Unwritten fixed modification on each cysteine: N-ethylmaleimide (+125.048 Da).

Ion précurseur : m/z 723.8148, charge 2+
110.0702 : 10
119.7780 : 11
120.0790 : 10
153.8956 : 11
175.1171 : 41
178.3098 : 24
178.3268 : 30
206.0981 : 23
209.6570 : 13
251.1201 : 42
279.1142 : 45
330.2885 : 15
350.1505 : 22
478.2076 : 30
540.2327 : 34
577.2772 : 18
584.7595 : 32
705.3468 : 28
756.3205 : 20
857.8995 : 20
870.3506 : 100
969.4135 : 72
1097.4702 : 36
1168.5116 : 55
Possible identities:
  MFAQVNSEHCR (0.99)
Theoretical neutral mass: 1445.6180 Da
Explained intensity: 74%
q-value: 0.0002
Cleavage: one end was not made by the enzyme
Order not shown by the fragments: M1-F2, N6-E8, H9-C10
Interpreted peaks: 110.0702 -> imm. H, 120.0790 -> imm. F, 175.1171 -> y1+, 251.1201 -> a2+, 279.1142 -> b2+, 350.1505 -> b3+, 478.2076 -> b4+, 540.2327 -> y3+, 577.2772 -> b5+, 584.7595 -> y9++, 870.3506 -> y6+, 969.4135 -> y7+, 1097.4702 -> y8+, 1168.5116 -> y9+

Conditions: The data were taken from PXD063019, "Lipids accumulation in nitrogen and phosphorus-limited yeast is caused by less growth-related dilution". The study covers Yarrowia lipolytica and Rhodotorula toruloides. Sample details: strain: IFO0880; material: cells; method: label-free data-dependent acquisition, Orbitrap Fusion Lumos. The peptides result from digestion with trypsin. Frag. method: HCD.